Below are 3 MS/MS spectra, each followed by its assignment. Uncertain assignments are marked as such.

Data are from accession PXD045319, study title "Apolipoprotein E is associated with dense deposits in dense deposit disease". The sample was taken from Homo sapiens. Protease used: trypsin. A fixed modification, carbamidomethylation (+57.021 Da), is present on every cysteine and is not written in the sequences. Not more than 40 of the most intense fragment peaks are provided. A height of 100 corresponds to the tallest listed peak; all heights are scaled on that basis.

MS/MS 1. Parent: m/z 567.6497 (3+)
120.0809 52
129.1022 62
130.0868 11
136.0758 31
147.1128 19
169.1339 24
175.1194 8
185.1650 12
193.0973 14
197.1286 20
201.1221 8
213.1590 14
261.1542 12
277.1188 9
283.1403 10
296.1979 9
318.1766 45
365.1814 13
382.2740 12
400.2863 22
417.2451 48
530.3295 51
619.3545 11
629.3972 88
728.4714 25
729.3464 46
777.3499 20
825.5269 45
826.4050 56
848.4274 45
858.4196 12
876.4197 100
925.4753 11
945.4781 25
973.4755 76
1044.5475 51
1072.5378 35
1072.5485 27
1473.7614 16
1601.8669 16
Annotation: 147.1128: y1 +K, 261.1542: y2 +N, 318.1766: y3 +G, 417.2451: y4 +V, 530.3295: y5 +L, 629.3972: y6 +V, 728.4714: y7 +V, 825.5269: y8 +P, 1473.7614: y13, 1601.8669: y14 +K, 729.3464: b6, 365.1814: b6²⁺, 876.4197: b7 +F, 973.4755: b8 +P, 1072.5378: b9 +V, 129.1022: y1-H2O, 130.0868: y1-NH3, 858.4196: b7-H2O, 848.4274: a7, 945.4781: a8, 1044.5475: a9, 169.1339: PV-CO internal, 185.1650: VL-CO internal, 197.1286: PV internal, 213.1590: VL internal, 296.1979: PVV internal, 120.0809: imm(F)
ID: VKDRDDFPVVLVGNK (99%)
PTMs: none
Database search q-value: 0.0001
Taxon: Homo sapiens

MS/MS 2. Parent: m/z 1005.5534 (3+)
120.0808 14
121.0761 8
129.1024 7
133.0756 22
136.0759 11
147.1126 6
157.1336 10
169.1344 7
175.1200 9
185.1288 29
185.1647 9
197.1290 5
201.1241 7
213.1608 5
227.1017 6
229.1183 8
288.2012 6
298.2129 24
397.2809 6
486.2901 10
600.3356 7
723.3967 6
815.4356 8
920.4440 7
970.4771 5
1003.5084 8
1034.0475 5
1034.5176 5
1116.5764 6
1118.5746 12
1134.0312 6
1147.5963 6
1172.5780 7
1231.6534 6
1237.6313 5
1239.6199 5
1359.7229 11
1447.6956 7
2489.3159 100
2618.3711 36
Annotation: 147.1126: y1 +K, 486.2901: y4 +PEI, 600.3356: y5 +N, 2489.3159: y21, 2618.3711: y22 +E, 185.1288: b2 +AL, 298.2129: b3 +L, 397.2809: b4 +V, 129.1024: y1-H2O, 157.1336: a2, 169.1344: PV-CO internal, 185.1647: LV-CO internal, 197.1290: PV internal, 201.1241: VE-CO internal, 213.1608: LV internal, 227.1017: EP internal, 229.1183: VE internal, 136.0759: imm(Y)
ID: ALLVEPVINSYLLAERDLYLENPEIK (90%)
PTMs: none
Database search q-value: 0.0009
Taxon: Homo sapiens

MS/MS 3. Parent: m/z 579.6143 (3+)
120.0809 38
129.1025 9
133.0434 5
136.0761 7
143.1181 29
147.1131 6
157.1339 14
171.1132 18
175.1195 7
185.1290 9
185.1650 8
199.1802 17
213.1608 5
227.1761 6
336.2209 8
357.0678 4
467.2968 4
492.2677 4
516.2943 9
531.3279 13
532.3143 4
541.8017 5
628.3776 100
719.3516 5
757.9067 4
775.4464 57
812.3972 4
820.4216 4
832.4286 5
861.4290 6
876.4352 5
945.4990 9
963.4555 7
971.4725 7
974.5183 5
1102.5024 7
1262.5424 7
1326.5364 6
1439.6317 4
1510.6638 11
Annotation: 175.1195: y1 +R, 1326.5364: y10, 1439.6317: y11 +L, 1510.6638: y12 +A, 227.1761: b2 +IL, 1262.5424: y10-CH4SO, 199.1802: a2, 133.0434: imm(C(cam)), 136.0761: imm(Y)
ID: ILALCM[Oxidation]GNHELYMR (55%) or ILALCMGNHELYM[Oxidation]R (35%)
The site of the modification is ambiguous.